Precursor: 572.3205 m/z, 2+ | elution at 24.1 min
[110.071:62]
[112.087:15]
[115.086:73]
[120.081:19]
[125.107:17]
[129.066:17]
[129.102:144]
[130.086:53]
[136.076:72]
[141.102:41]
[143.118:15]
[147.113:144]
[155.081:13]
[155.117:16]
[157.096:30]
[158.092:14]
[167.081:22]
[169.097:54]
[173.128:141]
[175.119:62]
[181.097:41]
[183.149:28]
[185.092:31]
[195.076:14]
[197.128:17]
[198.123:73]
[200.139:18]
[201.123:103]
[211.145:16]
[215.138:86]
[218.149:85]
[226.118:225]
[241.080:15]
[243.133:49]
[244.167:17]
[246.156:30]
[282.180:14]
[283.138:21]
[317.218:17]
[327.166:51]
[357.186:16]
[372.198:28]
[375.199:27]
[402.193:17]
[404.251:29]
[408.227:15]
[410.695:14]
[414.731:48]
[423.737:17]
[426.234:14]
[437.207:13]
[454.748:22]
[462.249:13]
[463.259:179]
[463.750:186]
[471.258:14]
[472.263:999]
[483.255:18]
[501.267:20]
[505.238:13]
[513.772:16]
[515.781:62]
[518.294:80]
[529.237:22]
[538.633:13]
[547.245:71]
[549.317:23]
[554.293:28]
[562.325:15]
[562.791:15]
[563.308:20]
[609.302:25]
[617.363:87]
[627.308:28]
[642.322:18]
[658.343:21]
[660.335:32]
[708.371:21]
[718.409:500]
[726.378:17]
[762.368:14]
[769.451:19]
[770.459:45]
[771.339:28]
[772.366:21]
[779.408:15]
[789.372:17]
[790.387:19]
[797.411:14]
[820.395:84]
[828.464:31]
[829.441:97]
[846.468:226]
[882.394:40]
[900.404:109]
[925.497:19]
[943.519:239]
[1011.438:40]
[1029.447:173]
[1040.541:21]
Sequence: LSPQTVNSVAK
Certainty: 0.99
Modifications: none | Molecular formula: C49H86N14O17 | Calculated mass: 1142.6295 Da | Share of listed intensity explained: 66% | Bonds covered: 10 of 10 | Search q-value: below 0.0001 | Protein: Sorcin (Sri, Q6P069) | Location: 136-146 | Taxon: Mus musculus | Order taken from the database: none
Ions assigned:
129.102	y1-H2O
130.086	y1-NH3
147.113	y1
157.096	internal SP-CO
167.081	internal SP-H2O
173.128	a2
185.092	internal SP
198.123	internal PQ-CO
200.139	y2-H2O
201.123	b2
218.149	y2
226.118	internal PQ
317.218	y3
327.166	internal PQT
404.251	y4
408.227	b4-H2O
414.731	y8-H2O++
423.737	y8++
426.234	b4
463.259	y9-H2O++
463.750	y9-NH3++
472.263	y9++
501.267	y5-NH3
515.781	y10++
518.294	y5
617.363	y6
627.308	internal PQTVNS
718.409	y7
828.464	y8-H2O
829.441	y8-NH3
846.468	y8
943.519	y9

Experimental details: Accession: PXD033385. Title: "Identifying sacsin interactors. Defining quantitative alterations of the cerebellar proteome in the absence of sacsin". Species listed for the study: Homo sapiens and Mus musculus. Sample conditions: strain: C57BL/6; material: cerebellum; genotype: wild type; extract: whole tissue lysate (8 M urea); method: Orbitrap Exploris 480. Proteolysis: trypsin. Fragmentation mode: HCD.